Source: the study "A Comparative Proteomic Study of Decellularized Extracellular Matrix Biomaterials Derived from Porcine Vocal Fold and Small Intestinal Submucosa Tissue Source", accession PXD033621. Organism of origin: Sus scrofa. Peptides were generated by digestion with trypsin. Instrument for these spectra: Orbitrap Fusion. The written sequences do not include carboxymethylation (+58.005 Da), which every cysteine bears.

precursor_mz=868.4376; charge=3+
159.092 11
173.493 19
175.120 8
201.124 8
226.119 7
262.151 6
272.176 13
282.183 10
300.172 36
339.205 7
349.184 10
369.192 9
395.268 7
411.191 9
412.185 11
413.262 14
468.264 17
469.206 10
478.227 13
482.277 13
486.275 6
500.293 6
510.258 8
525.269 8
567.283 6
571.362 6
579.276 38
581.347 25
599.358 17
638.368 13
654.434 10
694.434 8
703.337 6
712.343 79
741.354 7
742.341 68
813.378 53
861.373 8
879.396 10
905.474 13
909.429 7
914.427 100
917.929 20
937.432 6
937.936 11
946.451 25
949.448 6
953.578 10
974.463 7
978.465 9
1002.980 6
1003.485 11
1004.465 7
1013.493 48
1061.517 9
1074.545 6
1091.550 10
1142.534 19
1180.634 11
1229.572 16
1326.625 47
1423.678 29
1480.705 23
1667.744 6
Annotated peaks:
m/z 175.12: y1
m/z 262.15: y2
m/z 349.18: y3
m/z 478.23: y4
m/z 579.28: y5
m/z 742.34: y6
m/z 813.38: y7
m/z 914.43: y8
m/z 1013.49: y9
m/z 1142.53: y10
m/z 1229.57: y11
m/z 1326.63: y12
m/z 1423.68: y13
m/z 712.34: y13^2
m/z 1480.71: y14
m/z 917.93: y18^2
m/z 946.45: y19^2
m/z 1002.98: y20^2
m/z 300.17: b2
m/z 413.26: b3
m/z 500.29: b4
m/z 599.36: b5
m/z 1180.63: b12
m/z 703.34: y13-H2O^2
m/z 909.43: y18-NH3^2
m/z 937.43: y19-H2O^2
m/z 937.94: y19-NH3^2
m/z 482.28: b4-H2O
m/z 581.35: b5-H2O
m/z 694.43: b6-H2O
m/z 272.18: a2
m/z 571.36: a5
m/z 201.12: internal LS
m/z 226.12: internal GPA
m/z 339.21: internal LGPA
m/z 411.19: internal PPSE
m/z 412.19: internal PAGEG
m/z 486.28: internal WLSV
m/z 510.26: internal PPSEV
m/z 159.09: W immonium
m/z 1003.49: y20^2 13C
Shortlist:
- IWLSVLGPAGEGPPSEVTAYTESSR (prob. 99%)
Molecular formula: C116H179N29O39; Precursor error: -0.2 ppm; Explained intensity: 80%; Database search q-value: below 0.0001; From protein: Collagen alpha-1(VII) chain (COL7A1, A0A8D1EJ20); Protein positions: 932-956; Species: Sus scrofa; Neutral mass: 2602.291 Da